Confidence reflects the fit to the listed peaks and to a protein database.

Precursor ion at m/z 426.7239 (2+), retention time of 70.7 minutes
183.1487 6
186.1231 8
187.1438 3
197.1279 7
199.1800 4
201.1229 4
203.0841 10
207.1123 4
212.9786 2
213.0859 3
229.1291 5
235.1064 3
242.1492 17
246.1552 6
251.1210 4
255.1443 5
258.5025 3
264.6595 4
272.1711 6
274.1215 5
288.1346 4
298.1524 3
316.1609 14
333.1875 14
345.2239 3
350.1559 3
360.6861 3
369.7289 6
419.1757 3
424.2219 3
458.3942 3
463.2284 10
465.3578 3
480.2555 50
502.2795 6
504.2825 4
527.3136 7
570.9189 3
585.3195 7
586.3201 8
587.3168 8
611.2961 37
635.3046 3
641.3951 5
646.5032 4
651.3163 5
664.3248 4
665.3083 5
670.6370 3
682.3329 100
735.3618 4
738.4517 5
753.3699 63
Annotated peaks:
y2 246.1552
y3 333.1875
y4 480.2555
y5 611.2961
y6 682.3329
y7 753.3699
b3 242.1492
y2-17 229.1291
y3-17 316.1609
y4-17 463.2284
y6-18 664.3248
y6-17 665.3083
y7-18 735.3618
int. AM 203.0841
int. FS-28 207.1123
int. FS 235.1064
int. AAM 274.1215
Peptide call: VAAMFSAR
Confidence: 99%
Calculated mass: 851.4324 Da
Mass error: +1.0 ppm
Share of listed intensity explained: 68%
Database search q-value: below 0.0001
From protein: Acetolactate synthase small subunit (ilvN, Q8KER6)
Protein positions: 19-26
Observed mass: 851.433 Da
Residues the ladder does not order: A7-R8

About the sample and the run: Material from Chlorobaculum tepidum TLS was analysed. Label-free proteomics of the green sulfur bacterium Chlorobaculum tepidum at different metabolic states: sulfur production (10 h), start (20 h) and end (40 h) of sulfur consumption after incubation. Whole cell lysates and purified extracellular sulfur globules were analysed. The digest was prepared with trypsin. Tandem mass spectra were obtained by HCD.